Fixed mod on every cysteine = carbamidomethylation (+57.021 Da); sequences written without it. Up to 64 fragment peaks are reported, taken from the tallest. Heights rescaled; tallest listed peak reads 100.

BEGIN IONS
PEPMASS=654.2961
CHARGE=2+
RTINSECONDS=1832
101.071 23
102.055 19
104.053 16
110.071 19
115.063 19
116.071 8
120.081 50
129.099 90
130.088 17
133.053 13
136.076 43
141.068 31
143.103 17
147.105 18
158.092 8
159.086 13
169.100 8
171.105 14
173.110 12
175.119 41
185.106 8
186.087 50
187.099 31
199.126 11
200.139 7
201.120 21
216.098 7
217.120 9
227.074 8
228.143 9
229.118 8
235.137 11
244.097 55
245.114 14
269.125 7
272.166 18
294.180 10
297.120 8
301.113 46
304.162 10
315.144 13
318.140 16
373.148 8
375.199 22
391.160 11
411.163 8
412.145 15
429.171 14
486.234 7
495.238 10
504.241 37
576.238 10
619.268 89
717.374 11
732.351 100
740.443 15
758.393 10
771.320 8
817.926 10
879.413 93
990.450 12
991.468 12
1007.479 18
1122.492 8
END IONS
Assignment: GGADQFIDEAER
Confidence: very high
PTMs: none
Matched intensity: 51%
Cleavages seen: 9 of 11
Measured neutral mass: 1306.578 Da
Annotated peaks: y6 (732.351) | y7 (879.413) | y5 (619.268) | F immonium (120.081) | b3 (186.087) | b4 (301.113) | y1 (175.119) | y4 (504.241) | Q immonium (101.071) | y3 (375.199) | E immonium (102.055) | y8 (1007.479) | b5-17 (412.145) | b5 (429.171) | y8-17 (990.450) | internal DQF (391.160) | y2 (304.162) | b6 (576.238) | y8-18^2+ (495.238) | a3 (158.092) | y9 (1122.492) | internal ID (229.118) | b5-18 (411.163) | y4-18 (486.234)

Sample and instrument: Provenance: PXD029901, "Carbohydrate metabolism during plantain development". The specimen is from Musa AAB Group. Conditions of this sample: material: fruit pulp; extract: phenol extraction, ammonium acetate precipitation, tryptic digest. The proteins were cleaved with trypsin. What were the spectra measured on? Q Exactive.